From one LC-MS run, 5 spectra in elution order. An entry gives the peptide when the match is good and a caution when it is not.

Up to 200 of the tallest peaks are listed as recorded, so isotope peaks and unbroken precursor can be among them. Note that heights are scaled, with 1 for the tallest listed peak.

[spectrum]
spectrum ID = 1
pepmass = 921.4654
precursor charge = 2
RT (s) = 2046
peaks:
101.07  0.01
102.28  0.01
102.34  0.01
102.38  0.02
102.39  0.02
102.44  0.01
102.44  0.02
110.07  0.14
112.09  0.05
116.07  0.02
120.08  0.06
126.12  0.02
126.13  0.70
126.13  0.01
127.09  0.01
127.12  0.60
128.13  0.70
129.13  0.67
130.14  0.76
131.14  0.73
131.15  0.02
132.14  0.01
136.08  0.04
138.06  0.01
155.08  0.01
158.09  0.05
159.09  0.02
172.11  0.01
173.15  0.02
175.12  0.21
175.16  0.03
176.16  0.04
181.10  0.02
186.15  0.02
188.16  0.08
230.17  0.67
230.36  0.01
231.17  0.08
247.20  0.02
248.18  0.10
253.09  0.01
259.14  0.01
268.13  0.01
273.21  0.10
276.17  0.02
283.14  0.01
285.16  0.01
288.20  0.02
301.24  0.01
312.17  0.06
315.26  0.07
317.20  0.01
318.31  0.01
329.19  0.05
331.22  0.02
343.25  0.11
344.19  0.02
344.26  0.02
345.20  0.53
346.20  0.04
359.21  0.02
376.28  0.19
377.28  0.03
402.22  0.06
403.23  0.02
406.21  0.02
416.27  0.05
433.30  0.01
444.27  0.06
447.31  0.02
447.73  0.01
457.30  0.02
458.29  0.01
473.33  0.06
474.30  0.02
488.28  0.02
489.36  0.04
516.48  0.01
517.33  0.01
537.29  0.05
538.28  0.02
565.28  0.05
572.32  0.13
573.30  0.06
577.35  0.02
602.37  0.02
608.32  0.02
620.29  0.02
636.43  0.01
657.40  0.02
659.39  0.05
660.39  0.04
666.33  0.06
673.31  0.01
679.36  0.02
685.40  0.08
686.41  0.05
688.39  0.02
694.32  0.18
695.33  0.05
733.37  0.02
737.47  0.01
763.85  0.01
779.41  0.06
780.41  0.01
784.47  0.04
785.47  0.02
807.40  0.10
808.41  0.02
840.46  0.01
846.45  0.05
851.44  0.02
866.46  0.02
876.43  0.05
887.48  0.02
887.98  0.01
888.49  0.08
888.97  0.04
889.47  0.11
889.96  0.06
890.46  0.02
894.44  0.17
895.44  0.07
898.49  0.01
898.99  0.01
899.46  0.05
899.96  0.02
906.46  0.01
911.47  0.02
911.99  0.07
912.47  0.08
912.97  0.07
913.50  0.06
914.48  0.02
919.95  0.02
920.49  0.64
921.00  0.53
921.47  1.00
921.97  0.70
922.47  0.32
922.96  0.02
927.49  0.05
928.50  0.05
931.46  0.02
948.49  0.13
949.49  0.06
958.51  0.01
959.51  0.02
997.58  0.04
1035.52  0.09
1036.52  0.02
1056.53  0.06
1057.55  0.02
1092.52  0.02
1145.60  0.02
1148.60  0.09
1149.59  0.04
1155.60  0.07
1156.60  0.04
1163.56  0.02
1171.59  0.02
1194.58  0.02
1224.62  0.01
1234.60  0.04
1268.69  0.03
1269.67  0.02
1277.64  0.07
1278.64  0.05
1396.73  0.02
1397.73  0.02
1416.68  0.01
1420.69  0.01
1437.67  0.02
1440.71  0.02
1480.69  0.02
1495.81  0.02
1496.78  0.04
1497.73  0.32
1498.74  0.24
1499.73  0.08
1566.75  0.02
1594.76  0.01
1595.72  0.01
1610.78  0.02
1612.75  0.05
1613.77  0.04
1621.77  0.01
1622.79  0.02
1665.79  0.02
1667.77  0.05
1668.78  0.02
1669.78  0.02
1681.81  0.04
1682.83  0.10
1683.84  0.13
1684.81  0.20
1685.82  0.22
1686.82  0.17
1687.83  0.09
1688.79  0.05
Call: (+229.16)-N(+0.98)GYELSPTAAANFTR
Confidence: 99%
Not ruled out: n/a
Modified residues: a TMT 6/10/11-plex tag on the N-terminus and deamidation on N1
Precursor mass error: +0.2 ppm
Protein match: Proteasome subunit beta type-2 (PSMB2, P49721)
Neutral mass: 1840.916 Da
Peak assignments: reporter (130.14), reporter (131.14), reporter (128.13), reporter (126.13), reporter (129.13), whole tag (230.17), reporter (127.12), b1 (345.20), y14 (1497.73), y14 iso1 (1498.74), y1 (175.12), b4 (694.32), b6 (894.44), y9 (948.49), b5 (807.40), y10 (1035.52), y11 (1148.60), precursor-H2O²⁺ (912.47), y14 iso2 (1499.73), whole tag iso1 (231.17), precursor-H2O²⁺ iso1 (912.97), y12 (1277.64), b6 iso1 (895.44), a5 (779.41), a4 (666.33), imm(F) (120.08), y9 iso1 (949.49), b2 (402.22), y4 (537.29), y12 iso1 (1278.64), b3 (565.28), b4 iso1 (695.33), imm(R-NH3) (112.09), b6-H2O (876.43), y1-NH3 (158.09), b10 (1234.60), imm(Y) (136.08), y11 iso1 (1149.59), b1 iso1 (346.20), y10 iso1 (1036.52), reporter (126.12), b5 iso1 (808.41), y7-NH3 (733.37), y2 (276.17), y5 (608.32), y3-NH3 (406.21), y8 (851.44), b9 (1163.56), b8 (1092.52), y14-NH3 (1480.69), reporter (131.15), y9-NH3 (931.46), y4 iso1 (538.28), b13 (1566.75), y13 (1440.71), y6 (679.36), reporter (126.13), reporter iso1 (132.14), a1 (317.20), a5 iso1 (780.41), y2-NH3 (259.14)

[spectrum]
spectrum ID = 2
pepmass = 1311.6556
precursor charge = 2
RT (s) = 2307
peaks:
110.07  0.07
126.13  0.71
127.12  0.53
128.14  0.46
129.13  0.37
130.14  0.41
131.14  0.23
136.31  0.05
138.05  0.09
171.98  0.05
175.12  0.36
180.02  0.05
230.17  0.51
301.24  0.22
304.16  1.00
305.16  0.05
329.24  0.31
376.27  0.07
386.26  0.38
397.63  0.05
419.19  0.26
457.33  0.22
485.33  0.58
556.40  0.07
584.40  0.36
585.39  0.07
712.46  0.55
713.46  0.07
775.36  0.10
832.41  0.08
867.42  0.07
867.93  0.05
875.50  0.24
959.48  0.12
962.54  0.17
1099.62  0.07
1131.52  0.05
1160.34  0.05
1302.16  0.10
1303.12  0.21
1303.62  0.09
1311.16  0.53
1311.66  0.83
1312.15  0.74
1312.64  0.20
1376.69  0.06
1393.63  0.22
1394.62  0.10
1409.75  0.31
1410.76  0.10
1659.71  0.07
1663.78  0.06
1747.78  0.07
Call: (+229.16)-VGVVQYSHEGTFEAIQLDDER picked at isotope +1
Confidence: 99%
Not ruled out: n/a
Modified residues: a TMT 6/10/11-plex tag on the N-terminus
Protein match: Collagen alpha-2(VI) chain (COL6A2, P12110)
Neutral mass: 2621.297 Da (M+1 peak)
Peak assignments: y2 (304.16), precursor²⁺ iso1 (1311.66), precursor²⁺ iso2 (1312.15), reporter (126.13), b3 (485.33), b5 (712.46), reporter (127.12), precursor²⁺ (1311.16), whole tag (230.17), reporter (128.14), reporter (130.14), b2 (386.26), reporter (129.13), b4 (584.40), y1 (175.12), b1 (329.24), y3 (419.19), b6 (875.50), reporter (131.14), a3 (457.33), a1 (301.24), b7 (962.54), y8 (959.48), y6 (775.36), precursor-H2O²⁺ (1302.16), imm(H) (110.07), a4 (556.40), b14²⁺ (867.42), b5 iso1 (713.46), b8 (1099.62), y2 iso1 (305.16), b14²⁺ iso1 (867.93)

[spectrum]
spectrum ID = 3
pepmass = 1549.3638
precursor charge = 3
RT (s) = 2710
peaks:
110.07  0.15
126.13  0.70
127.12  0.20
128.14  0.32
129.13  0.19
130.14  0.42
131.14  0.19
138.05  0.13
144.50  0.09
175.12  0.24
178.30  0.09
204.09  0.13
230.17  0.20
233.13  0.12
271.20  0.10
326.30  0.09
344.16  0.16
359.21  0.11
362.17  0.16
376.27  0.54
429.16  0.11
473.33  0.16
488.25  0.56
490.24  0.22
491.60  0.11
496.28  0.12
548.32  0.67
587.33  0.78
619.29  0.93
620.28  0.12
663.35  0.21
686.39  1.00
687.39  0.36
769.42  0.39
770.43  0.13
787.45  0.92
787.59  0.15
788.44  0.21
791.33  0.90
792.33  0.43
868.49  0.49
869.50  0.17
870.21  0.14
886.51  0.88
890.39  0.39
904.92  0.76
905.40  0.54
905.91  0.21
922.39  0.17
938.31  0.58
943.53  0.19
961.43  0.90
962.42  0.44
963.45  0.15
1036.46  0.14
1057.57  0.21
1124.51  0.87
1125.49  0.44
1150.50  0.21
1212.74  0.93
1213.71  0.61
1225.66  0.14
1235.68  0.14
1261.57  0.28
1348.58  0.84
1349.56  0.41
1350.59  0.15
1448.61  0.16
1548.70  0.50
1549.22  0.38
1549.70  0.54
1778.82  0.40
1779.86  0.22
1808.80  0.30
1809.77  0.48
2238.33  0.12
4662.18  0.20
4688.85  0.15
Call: (+229.16)-EEVVTVGNSVN(+0.98)EGLNQPTDDSC(+57.02)FDPYTVSHYAVGDEWER picked at isotope +1
Confidence: 35%
Not ruled out: (+229.16)-EEVVTVGNSVNEGLN(+0.98)QPTDDSC(+57.02)FDPYTVSHYAVGDEWER picked at isotope +1 (35%); (+229.16)-EEVVTVGNSVNEGLNQPTDDSC(+57.02)FDPYTVSHYAVGDEWER picked at isotope +2 (10%); (+229.16)-EEVVTVGNSVNEGLNQ(+0.98)PTDDSC(+57.02)FDPYTVSHYAVGDEWER picked at isotope +1 (5%)
Protein match: Fibronectin (FN1, P02751)
Neutral mass: 4645.070 Da (M+1 peak)
Peak assignments for the leading candidate: b4 (686.39), y4 (619.29), b5 (787.45), y6 (791.33), y8 (961.43), b6 (886.51), y9 (1124.51), y11 (1348.58), b3 (587.33), y15²⁺ (904.92), reporter (126.13), b2 (488.25), b6-H2O (868.49), y16²⁺ (962.42), y6 iso1 (792.33), reporter (130.14), b5-H2O (769.42), y7 (890.39), b4 iso1 (687.39), reporter (128.14), y15 (1808.80), y10 (1261.57), y1 (175.12), y3 (490.24), b8 (1057.57), y19-H2O²⁺ (1150.50), reporter (127.12), whole tag (230.17), reporter (129.13), reporter (131.14), b7 (943.53), b6-H2O iso1 (869.50), int PYT-H2O (344.16), int PYT (362.17), imm(H) (110.07), b10-H2O (1225.66), b5-H2O iso1 (770.43), b1 (359.21), int PTDD (429.16)

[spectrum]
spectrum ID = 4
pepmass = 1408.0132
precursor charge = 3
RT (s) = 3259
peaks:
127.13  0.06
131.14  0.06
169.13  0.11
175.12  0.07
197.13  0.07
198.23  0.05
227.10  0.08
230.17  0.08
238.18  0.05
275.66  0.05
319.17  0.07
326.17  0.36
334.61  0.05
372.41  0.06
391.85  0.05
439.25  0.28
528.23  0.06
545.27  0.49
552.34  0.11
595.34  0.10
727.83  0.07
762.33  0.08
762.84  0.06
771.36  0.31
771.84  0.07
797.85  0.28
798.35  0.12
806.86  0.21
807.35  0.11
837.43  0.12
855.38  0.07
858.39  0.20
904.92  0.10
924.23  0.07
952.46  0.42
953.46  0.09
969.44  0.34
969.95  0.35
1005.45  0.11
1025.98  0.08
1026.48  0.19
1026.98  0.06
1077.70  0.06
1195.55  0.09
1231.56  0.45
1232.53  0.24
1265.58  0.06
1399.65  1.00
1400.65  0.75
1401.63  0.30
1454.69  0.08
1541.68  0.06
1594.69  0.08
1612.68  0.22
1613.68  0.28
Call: (+229.16)-LHDNQN(+0.98)GWSGDSAPVELILSDETLPAPEFSPEPESGR picked at isotope +1
Confidence: 85%
Not ruled out: anything else (15%)
Modified residues: a TMT 6/10/11-plex tag on the N-terminus and deamidation on N6
Protein match: Alpha-1B-glycoprotein (A1BG, P04217)
Neutral mass: 4221.018 Da (M+1 peak)
Peak assignments: y13 (1399.65), y13 iso1 (1400.65), y5 (545.27), y11 (1231.56), b6 (952.46), int PVE (326.17), b16²⁺ iso1 (969.95), b16²⁺ (969.44), y7 (771.36), int PVEL (439.25), b13-H2O²⁺ (797.85), b13²⁺ (806.86), y8 (858.39), b17²⁺ iso1 (1026.48), b13-H2O²⁺ iso1 (798.35), b5 (837.43), int PVELI (552.34), y9 (1005.45), b3 (595.34), b15²⁺ (904.92), b8 (1195.55), b6 iso1 (953.46), whole tag (230.17), b12-H2O²⁺ (762.33), int PE (227.10), b17²⁺ (1025.98), b13-H2O (1594.69), b14²⁺ (855.38), b11²⁺ (727.83), y3 (319.17), y1 (175.12), reporter (127.13), b9-NH3 (1265.58), b12 (1541.68), b17²⁺ iso2 (1026.98), reporter (131.14)

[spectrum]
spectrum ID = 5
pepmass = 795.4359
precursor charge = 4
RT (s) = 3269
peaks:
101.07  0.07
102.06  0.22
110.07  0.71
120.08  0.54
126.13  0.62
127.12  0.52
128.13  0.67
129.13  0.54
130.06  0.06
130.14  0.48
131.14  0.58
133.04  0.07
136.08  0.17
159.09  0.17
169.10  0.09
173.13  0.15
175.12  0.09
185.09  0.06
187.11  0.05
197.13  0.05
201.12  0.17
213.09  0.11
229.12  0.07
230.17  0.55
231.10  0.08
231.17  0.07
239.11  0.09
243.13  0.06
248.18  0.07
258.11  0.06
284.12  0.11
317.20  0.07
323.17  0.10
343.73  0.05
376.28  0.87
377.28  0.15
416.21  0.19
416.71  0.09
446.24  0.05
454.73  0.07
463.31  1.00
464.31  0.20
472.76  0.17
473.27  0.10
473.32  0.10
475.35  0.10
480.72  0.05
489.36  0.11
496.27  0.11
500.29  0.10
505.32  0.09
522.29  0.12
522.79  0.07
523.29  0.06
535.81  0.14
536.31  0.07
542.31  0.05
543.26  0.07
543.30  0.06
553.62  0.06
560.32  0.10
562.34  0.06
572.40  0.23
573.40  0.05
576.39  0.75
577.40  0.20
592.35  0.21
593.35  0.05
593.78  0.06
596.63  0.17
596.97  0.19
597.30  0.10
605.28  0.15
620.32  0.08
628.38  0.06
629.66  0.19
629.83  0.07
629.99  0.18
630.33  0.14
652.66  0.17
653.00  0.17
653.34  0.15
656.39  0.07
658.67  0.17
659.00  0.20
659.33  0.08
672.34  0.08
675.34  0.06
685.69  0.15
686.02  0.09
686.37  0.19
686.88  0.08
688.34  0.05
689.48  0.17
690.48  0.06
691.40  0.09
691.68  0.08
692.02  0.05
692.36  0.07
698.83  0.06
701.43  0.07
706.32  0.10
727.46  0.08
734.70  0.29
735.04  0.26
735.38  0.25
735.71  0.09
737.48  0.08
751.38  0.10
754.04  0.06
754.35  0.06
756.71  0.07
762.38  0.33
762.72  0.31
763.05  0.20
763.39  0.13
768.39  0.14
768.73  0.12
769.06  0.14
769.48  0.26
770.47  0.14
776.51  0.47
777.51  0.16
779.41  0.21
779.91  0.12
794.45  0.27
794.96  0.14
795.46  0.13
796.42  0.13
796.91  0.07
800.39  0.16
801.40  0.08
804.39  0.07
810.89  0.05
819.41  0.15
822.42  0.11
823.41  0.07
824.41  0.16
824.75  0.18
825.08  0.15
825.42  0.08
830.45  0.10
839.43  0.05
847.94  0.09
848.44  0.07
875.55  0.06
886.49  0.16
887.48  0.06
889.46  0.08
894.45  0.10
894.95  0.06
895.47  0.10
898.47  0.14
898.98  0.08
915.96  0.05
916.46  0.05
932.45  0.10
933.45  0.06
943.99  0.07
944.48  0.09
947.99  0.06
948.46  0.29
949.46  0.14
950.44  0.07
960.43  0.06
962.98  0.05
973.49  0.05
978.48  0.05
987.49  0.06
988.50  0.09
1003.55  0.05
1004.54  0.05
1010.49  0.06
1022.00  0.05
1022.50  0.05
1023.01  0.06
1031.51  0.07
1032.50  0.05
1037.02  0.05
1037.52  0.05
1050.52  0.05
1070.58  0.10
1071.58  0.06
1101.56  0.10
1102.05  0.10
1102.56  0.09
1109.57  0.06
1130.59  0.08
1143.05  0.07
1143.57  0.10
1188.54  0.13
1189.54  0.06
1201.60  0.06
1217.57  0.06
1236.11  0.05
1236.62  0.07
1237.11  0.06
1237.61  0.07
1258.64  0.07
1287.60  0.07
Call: (+229.16)-MEDTLEHTDK(+229.16)EVSVETVSILSK(+229.16) picked at isotope +1
Confidence: 99%
Not ruled out: n/a
Modified residues: a TMT 6/10/11-plex tag on the N-terminus, a TMT 6/10/11-plex tag on K10 and a TMT 6/10/11-plex tag on K22
Protein match: A-kinase anchor protein 12 (AKAP12, Q02952)
Neutral mass: 3177.714 Da (M+1 peak)
Peak assignments: y2 (463.31), y1 (376.28), y3 (576.39), imm(H) (110.07), reporter (128.13), reporter (126.13), reporter (131.14), whole tag (230.17), reporter (129.13), reporter (127.12), reporter (130.14), y5 (776.51), b6 (948.46), b15³⁺ (734.70), b15³⁺ iso1 (735.04), b15³⁺ iso2 (735.38), imm(E) (102.06), b13³⁺ iso1 (659.00), y2 iso1 (464.31), y3 iso1 (577.40), b11³⁺ iso1 (596.97), b12³⁺ (629.66), b12³⁺ iso1 (629.99), y4 (689.48), int TV (201.12), b13³⁺ (658.67), b11³⁺ (596.63), y5 iso1 (777.51), b3 (605.28), int TV-CO (173.13), b5 (819.41), y1 iso1 (377.28), b6 iso1 (949.46), b16³⁺ (768.39), b16³⁺ iso2 (769.06), b12³⁺ iso2 (630.33), b16³⁺ iso1 (768.73), int ET-H2O (213.09), b16-NH3²⁺ (1143.57), b11³⁺ iso2 (597.30), b15²⁺ (1101.56), b4 (706.32), b11²⁺ (894.45), b15³⁺ iso3 (735.71), b12²⁺ iso1 (944.48), int VS-H2O (169.10), int HT (239.11), b14³⁺ (691.68), b13³⁺ iso2 (659.33), int ET (231.10), b18-H2O²⁺ iso1 (1236.62), b12²⁺ (943.99), whole tag iso1 (231.17), b7²⁺ (543.26), int EV (229.12), b18-H2O²⁺ iso3 (1237.61), b17²⁺ (1201.60), b10³⁺ (553.62), b13²⁺ (987.49), b8²⁺ (593.78), int LE (243.13), b18-H2O²⁺ iso2 (1237.11), b11²⁺ iso1 (894.95), b18-H2O²⁺ (1236.11), int VS (187.11), b14³⁺ iso1 (692.02)

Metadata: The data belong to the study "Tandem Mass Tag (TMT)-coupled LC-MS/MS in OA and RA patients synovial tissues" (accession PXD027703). Sample source (organism): Homo sapiens. Quantitative proteomics comparing synovial tissue from rheumatoid arthritis and osteoarthritis patients undergoing joint replacement. Patient samples were pooled into three groups per disease, TMT-labelled, combined into one multiplex and fractionated by high pH reversed phase; each run is one fraction of the mixed sample. Proteolysis: trypsin. Fragmentation by HCD; spectra measured on Q Exactive.